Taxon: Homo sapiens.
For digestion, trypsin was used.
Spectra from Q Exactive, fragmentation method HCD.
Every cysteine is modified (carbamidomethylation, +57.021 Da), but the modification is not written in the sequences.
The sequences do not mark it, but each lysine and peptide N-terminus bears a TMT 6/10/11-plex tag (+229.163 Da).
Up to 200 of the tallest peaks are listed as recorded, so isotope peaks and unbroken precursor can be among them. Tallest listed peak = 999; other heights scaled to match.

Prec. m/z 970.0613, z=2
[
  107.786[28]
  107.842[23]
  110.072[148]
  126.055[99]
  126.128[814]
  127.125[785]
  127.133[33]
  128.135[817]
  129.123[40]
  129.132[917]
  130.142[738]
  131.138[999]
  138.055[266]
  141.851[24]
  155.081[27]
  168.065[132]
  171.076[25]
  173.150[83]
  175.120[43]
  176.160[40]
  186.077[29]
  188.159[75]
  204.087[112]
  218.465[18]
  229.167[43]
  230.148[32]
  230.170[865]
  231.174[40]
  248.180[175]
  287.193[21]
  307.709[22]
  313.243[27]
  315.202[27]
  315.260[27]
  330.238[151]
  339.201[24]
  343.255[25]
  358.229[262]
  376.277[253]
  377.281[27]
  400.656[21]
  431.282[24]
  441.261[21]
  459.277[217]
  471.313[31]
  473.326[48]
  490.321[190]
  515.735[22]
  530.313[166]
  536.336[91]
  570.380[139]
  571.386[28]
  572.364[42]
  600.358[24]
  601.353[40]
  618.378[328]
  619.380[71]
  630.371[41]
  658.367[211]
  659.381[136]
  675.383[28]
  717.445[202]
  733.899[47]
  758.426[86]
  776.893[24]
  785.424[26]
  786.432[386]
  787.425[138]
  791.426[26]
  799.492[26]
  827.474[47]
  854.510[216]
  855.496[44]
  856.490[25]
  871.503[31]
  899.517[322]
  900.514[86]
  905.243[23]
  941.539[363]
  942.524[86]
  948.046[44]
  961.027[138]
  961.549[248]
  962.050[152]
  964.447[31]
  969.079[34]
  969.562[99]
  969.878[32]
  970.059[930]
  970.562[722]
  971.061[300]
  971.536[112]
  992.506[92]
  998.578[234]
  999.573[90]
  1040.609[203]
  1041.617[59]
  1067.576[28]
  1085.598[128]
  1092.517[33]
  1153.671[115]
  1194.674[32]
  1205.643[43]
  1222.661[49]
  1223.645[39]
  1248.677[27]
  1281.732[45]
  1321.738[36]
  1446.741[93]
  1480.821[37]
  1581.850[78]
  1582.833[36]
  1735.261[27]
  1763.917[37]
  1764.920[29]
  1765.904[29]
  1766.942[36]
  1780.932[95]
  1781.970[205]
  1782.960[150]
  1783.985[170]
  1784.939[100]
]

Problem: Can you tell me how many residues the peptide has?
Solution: Number of residues: 13.

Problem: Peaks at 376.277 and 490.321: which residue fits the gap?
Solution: Gap: 114.044 | Match: asparagine (N) | Residue mass: 114.043

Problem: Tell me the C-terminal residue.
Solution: Lysine [K].

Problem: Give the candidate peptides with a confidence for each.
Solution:
1. QTAQQIVSHVQNK, probability 0.99

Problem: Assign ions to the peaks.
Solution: 110.07 immonium H | 126.13 tag reporter | 127.13 tag reporter | 127.13 tag reporter | 128.14 tag reporter | 129.13 tag reporter | 130.14 tag reporter | 131.14 tag reporter | 230.17 intact tag | 231.17 intact tag 13C | 330.24 a1 | 358.23 b1 | 376.28 y1 | 377.28 y1 13C | 431.28 a2 | 441.26 b2-H2O | 459.28 b2 | 490.32 y2 | 530.31 b3 | 601.35 y3-NH3 | 618.38 y3 | 619.38 y3 13C | 658.37 b4 | 717.45 y4 | 786.43 b5 | 854.51 y5 | 899.52 b6 | 900.51 b6 13C | 941.54 y6 | 961.55 precursor-NH3(2+) | 962.05 precursor-NH3(2+) 13C | 970.06 precursor(2+) | 970.56 precursor(2+) 13C | 971.06 precursor(2+) 13C2 | 998.58 b7 | 999.57 b7 13C | 1040.61 y7 | 1041.62 y7 13C | 1085.60 b8 | 1153.67 y8 | 1194.67 a9 | 1205.64 b9-NH3 | 1222.66 b9 | 1281.73 y9 | 1321.74 b10 | 1480.82 y11

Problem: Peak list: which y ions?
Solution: y1, y2, y3, y4, y5, y6, y7, y8, y9 and y11.